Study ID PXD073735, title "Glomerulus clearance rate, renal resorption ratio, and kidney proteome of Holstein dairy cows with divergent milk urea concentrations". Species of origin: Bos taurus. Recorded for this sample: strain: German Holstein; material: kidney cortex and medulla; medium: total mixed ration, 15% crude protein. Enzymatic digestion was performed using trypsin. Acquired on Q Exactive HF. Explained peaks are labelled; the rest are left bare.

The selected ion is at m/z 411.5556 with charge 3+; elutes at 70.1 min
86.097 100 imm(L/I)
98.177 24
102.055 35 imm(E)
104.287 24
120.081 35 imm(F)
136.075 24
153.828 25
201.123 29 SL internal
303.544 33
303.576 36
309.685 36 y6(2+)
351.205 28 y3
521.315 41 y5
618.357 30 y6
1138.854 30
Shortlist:
1) DSLLGEPGLGFK (prob. 90%)
Elemental formula: C56H89N13O18
Calculated monoisotopic mass: 1231.6449 Da
Mass error: +0.1 ppm
Explained intensity: 63%
Cleavages seen: 3 of 11
Organism: Bos taurus
Order not fixed by the main ion series: D1-E6, G8-L9, G10-K12